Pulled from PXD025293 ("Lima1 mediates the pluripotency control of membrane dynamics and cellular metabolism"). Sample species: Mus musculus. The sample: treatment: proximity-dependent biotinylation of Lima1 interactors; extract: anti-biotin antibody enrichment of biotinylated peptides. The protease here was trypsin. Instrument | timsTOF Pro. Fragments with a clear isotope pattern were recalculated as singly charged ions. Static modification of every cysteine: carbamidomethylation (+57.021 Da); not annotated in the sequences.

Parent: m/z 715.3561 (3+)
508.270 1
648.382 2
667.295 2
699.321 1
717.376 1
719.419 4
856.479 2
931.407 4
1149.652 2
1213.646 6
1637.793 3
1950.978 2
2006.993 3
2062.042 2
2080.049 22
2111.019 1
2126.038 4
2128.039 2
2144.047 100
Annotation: 648.382 y5; 719.419 y6; 856.479 y7; 1213.646 y10; 1637.793 y13; 2006.993 y17; 667.295 b6; 931.407 b8; 1149.652 y10-CH4SO; 2144.047 prec
Matches:
1) HGAQLCYTPM[Oxidation]LHAQVFVR (fairly confident, 90%)
PTMs: oxidation on M10 | Calculated mass: 2143.0455 Da | Order not fixed by the main ion series: G2-L5, Y7-T8, P9-L11, Q14-R18